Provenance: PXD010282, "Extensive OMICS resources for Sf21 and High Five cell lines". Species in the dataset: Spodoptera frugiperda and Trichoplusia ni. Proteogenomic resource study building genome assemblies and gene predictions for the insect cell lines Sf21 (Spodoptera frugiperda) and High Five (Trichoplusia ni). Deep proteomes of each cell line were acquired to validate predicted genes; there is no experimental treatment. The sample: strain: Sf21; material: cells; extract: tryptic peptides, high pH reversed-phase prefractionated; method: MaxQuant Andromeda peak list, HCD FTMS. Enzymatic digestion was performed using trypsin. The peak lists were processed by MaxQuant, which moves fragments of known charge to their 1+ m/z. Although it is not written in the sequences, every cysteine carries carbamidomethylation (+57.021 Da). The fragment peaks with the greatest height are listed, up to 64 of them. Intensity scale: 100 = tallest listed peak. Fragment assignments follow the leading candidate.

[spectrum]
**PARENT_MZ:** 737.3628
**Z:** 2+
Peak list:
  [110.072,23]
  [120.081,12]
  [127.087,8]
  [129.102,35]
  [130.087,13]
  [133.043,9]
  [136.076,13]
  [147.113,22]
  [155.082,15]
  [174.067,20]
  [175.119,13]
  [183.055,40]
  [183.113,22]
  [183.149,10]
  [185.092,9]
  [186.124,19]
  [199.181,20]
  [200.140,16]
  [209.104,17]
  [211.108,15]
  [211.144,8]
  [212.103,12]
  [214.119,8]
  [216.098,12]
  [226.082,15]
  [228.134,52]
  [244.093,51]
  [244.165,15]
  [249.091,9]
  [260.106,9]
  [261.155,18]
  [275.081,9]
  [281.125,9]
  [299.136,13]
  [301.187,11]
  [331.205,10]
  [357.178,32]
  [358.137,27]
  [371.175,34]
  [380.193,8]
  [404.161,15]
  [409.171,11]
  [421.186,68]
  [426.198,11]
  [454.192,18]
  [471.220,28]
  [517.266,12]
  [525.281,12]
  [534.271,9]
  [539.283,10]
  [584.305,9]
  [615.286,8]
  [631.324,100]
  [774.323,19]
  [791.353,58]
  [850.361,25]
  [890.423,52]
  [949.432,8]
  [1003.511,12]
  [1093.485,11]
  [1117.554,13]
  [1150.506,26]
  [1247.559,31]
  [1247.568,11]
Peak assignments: 147.113 (y1 +K), 261.155 (y2 +N), 421.186 (y3 +C), 534.271 (y4 +I), 631.324 (y5 +P), 791.353 (y6 +C), 890.423 (y7 +V), 1003.511 (y8 +I), 1117.554 (y9 +N), 228.134 (b2 +IN), 357.178 (b3 +E), 471.220 (b4 +N), 584.305 (b5 +I), 129.102 (y1-H2O), 130.087 (y1-NH3), 404.161 (y3-NH3), 774.323 (y6-NH3), 615.286 (y10-NH3 2+), 211.108 (b2-NH3), 454.192 (b4-NH3), 200.140 (a2), 183.149 (internal-PI-CO), 211.144 (internal-PI), 216.098 (internal-NE-CO), 226.082 (internal-NE-H2O), 244.093 (internal-NE), 260.106 (internal-VC), 275.081 (internal-CN), 358.137 (internal-NEN), 371.175 (internal-CPI), 133.043 (Imm-C(cam))
Likeliest peptide: INENIVCPICNK - 99%
Mods: only the fixed ones
Calculated mass: 1472.7116 Da
Bond coverage: 10 of 11
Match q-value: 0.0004